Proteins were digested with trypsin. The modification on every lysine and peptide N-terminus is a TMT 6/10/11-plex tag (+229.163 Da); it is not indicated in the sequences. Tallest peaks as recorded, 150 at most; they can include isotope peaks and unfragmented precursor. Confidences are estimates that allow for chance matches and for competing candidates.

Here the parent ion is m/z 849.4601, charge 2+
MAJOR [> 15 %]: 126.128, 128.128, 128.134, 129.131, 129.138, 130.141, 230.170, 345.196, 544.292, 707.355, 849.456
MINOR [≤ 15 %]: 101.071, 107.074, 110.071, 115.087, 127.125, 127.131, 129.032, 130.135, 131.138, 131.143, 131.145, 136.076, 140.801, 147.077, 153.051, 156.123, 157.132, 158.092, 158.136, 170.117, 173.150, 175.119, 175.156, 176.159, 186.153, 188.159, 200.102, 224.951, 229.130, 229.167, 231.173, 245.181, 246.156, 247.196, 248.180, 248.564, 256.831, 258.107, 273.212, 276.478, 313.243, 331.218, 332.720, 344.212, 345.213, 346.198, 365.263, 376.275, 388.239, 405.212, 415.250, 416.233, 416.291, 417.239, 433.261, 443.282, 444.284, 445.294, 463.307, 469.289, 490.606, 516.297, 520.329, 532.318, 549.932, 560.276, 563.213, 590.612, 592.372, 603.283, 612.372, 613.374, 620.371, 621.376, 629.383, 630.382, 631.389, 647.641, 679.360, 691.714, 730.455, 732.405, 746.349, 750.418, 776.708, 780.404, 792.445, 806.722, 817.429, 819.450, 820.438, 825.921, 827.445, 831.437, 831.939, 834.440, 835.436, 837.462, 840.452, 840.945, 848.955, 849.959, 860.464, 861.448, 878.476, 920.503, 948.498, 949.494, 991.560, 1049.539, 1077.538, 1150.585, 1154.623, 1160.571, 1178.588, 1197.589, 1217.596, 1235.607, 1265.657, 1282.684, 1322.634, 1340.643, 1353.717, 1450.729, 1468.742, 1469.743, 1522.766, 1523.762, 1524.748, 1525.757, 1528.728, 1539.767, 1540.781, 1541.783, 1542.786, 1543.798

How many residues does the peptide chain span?
11 amino acid residues.

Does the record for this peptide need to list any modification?
The answer is no.

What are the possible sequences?
DAQYIQETGSK
Est. probability: 99%

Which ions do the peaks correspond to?
y1 +K at 376.275 | y2 +S at 463.307 | y3 +G at 520.329 | y4 +T at 621.376 | y5 +E at 750.418 | y6 +Q at 878.476 | y7 +I at 991.560 | y8 +Y at 1154.623 | y9 +Q at 1282.684 | y10 +A at 1353.717 | b1 +D at 345.196 | b2 +A at 416.233 | b3 +Q at 544.292 | b4 +Y at 707.355 | b5 +I at 820.438 | b6 +Q at 948.498 | b7 +E at 1077.538 | b8 +T at 1178.588 | b9 +G at 1235.607 | b10 +S at 1322.634 | y2-H2O at 445.294 | y5-H2O at 732.405 | y6-H2O at 860.464 | y6-NH3 at 861.448 | y9-NH3 at 1265.657 | b8-H2O at 1160.571 | b9-H2O at 1217.596 | a2 at 388.239 | a3 at 516.297 | a4 at 679.360 | a5 at 792.445 | a6 at 920.503 | a7 at 1049.539 | a8 at 1150.585 | precursor-H2O 2+ at 840.452 | precursor-NH3 2+ at 840.945 | precursor 2+ at 849.456 | int. AQ at 200.102 | int. QE at 258.107 | int. QYI at 405.212 | immonium Q at 101.071 | immonium Y at 136.076 | cleaved tag at 230.170 | tag reporter at 126.128 | tag reporter at 127.125 | tag reporter at 127.131 | tag reporter at 128.128 | tag reporter at 128.134 | tag reporter at 129.131 | tag reporter at 129.138 | tag reporter at 130.135 | tag reporter at 130.141 | tag reporter at 131.138 | tag reporter at 131.143 | tag reporter at 131.145 | cleaved tag isotope at 231.173 | b1 isotope at 346.198 | b2 isotope at 417.239 | precursor 2+ isotope at 849.959 | b6 isotope at 949.494